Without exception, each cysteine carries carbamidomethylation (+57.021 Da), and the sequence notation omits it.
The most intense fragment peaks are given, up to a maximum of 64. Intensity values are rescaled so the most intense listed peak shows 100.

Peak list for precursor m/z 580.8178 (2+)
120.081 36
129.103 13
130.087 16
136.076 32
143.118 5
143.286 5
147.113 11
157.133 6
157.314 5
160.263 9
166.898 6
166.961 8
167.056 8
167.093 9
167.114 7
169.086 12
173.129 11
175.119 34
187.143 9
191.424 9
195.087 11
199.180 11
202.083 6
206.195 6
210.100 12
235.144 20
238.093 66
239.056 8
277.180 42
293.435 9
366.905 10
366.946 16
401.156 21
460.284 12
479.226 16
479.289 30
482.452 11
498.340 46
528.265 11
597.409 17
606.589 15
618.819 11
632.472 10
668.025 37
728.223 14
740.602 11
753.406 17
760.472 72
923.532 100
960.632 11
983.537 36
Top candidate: (carb)-GHYYVPLLR (prob. 99%)
Molecular formula: C55H81N15O13
Precursor error: +6.2 ppm
Share of listed intensity explained: 41%
Bond coverage: 5 of 8
Protein's organism: Homo sapiens
Order not shown by the fragments: G1-H2, P6-L8
Peak labels: 136.076 is imm Y, 175.119 is y1, 210.100 is a2, 238.093 is b2, 401.156 is b3, 498.340 is y4, 597.409 is y5, 760.472 is y6, 923.532 is y7

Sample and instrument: The biological source of the sample is Homo sapiens. Proteolysis was carried out with trypsin. Fragmentation: HCD.